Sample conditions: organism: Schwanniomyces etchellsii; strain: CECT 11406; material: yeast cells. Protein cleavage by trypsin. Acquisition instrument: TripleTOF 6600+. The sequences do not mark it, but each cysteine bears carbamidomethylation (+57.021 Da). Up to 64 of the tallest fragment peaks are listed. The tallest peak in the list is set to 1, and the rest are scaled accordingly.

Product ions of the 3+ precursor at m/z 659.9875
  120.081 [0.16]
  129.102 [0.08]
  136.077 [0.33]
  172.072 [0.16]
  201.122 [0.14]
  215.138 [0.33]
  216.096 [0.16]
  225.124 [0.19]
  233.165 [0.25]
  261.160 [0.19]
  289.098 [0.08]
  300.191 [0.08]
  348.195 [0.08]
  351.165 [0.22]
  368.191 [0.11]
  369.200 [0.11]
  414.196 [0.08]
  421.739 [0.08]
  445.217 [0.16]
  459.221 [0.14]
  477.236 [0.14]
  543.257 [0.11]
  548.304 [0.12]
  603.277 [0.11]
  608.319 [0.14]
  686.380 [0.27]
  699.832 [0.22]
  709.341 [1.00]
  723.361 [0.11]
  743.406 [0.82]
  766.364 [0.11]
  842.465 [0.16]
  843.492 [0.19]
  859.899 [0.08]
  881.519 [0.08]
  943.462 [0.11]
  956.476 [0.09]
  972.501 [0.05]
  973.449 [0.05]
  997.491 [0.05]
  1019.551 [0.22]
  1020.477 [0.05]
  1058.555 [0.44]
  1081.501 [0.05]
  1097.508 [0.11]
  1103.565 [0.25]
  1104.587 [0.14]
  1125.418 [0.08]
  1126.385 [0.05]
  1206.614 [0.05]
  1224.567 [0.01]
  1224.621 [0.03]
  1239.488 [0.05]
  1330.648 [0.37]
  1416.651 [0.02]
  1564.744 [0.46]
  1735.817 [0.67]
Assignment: ELGNFSDNLVSRPMNER
Confidence: 90%
Mods: none
Calculated monoisotopic mass: 1976.9374 Da
Precursor error: +1.6 ppm
Matched intensity: 38%
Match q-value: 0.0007
Residues the ladder does not order: E1-L2, G3-N4, N8-V10, S11-R17
Annotation:
* 120.08 = imm F
* 215.14 = a2
* 225.12 = b2-H2O
* 300.19 = int(LVS)
* 414.20 = b4
* 445.22 = y7++
* 543.26 = b5-H2O
* 608.32 = y10++
* 709.34 = y12++
* 859.90 = y15-NH3++
* 1330.65 = y11
* 1564.74 = y13
* 1735.82 = y15